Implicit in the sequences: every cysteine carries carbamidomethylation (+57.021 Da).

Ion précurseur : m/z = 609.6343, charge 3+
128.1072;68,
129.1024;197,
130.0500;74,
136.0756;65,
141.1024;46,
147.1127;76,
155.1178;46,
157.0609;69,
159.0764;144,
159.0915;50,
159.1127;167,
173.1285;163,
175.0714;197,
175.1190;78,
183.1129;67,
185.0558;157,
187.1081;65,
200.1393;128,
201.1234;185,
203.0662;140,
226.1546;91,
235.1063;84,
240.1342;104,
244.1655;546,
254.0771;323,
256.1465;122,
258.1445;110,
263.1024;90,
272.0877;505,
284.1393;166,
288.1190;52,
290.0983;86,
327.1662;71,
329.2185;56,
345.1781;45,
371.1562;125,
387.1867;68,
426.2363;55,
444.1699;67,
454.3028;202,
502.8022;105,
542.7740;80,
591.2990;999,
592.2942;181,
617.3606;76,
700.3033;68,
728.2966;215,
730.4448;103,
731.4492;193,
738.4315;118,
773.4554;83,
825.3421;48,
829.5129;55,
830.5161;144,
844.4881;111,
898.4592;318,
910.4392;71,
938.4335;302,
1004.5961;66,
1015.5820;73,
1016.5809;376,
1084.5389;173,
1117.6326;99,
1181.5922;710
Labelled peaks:
129.1024: y1-H2O
147.1127: y1
159.0764: int(TG)
159.0915: Imm-W
159.1127: int(SV-CO)
173.1285: int(VT-CO)
175.0714: a2
183.1129: int(VT-H2O)
185.0558: b2-H2O
187.1081: int(SV)
201.1234: int(VT)
203.0662: b2
226.1546: y2-H2O
240.1342: int(VTG-H2O)
244.1655: y2
256.1465: int(PW-CO)
258.1445: int(VTG)
272.0877: b3-H2O
284.1393: int(PW)
290.0983: b3
345.1781: int(SVTG)
371.1562: b4-H2O
444.1699: int(PWC)
454.3028: y4
542.7740: y8++
591.2990: y9++
728.2966: int(PWCFH)
738.4315: y6
898.4592: y7
1084.5389: y8
1181.5922: y9
Best hit: DSSVTGVPWCFHPLPK 0.99
PTMs: only the fixed ones
Molecular formula: C84H123N21O23S
Mass error: -0.6 ppm
Backbone bonds with an ion: 9 of 15
Precursor neutral mass: 1825.881 Da
Order not fixed by the main ion series: D1-S2, V4-V7, F11-H12, P13-L14

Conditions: Taxon: Homo sapiens. Conditions of this sample: material: lung tissue; clinical group: lung adenocarcinoma tumor; method: nanoLC-MS/MS, Q Exactive Plus, data-dependent, label-free. Fragmentation = HCD.